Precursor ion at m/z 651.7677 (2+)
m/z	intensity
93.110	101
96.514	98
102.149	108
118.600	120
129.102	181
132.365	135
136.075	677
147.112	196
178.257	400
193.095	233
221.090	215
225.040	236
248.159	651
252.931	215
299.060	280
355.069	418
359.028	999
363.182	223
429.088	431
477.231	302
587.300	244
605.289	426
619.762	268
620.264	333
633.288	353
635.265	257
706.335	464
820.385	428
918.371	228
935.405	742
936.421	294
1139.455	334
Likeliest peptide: YGM(+15.99)DNTQNDTK
Est. probability: 99%
Lower-ranked matches: none close
Modified residues: oxidation on M3
Elemental formula: C51H79N15O23S
Calculated monoisotopic mass: 1301.5194 Da
Error: +1.1 ppm
Stretches of unproven order: none
Assignments: 129.102 is y1-H2O; 136.075 is Imm-Y; 147.112 is y1; 193.095 is a2; 221.090 is b2; 248.159 is y2; 363.182 is y3; 477.231 is y4; 605.289 is y5; 619.762 is prec-CH4SO++; 620.264 is prec-CH4SO++ 13C; 706.335 is y6; 820.385 is y7; 918.371 is y8-NH3; 935.405 is y8; 1139.455 is y10

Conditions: The sample: organism: Saccharomyces cerevisiae. The protein sample was treated with trypsin for digestion. Method used for fragmentation: HCD.